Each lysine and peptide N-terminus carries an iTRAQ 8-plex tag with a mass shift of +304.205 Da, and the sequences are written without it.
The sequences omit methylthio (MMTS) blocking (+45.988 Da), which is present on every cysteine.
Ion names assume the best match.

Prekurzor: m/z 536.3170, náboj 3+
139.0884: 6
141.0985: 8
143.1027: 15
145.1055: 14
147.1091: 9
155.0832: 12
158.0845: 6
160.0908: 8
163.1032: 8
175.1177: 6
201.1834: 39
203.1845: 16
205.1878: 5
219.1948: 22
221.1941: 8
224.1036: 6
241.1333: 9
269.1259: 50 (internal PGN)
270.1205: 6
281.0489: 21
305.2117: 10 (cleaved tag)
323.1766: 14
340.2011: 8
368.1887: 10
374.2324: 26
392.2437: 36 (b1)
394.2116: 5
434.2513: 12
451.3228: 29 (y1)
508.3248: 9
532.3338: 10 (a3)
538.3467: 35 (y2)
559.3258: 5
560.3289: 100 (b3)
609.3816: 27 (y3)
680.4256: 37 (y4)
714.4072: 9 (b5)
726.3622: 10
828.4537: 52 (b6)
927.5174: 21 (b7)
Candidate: SPAPGNVAASK
Certainty: 99%
Other contenders: none
Elemental formula: C56[13C]14H119N19[15N]2O21
Share of listed intensity explained: 56%
Protein's organism: Homo sapiens
Order taken from the database: P2-A3, P4-G5

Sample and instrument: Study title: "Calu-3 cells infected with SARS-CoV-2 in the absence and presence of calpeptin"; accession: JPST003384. Taxonomy: Homo sapiens. Sample conditions: strain: Calu-3; material: cells. Enzyme used for proteolysis: trypsin. Data acquired on TripleTOF 5600.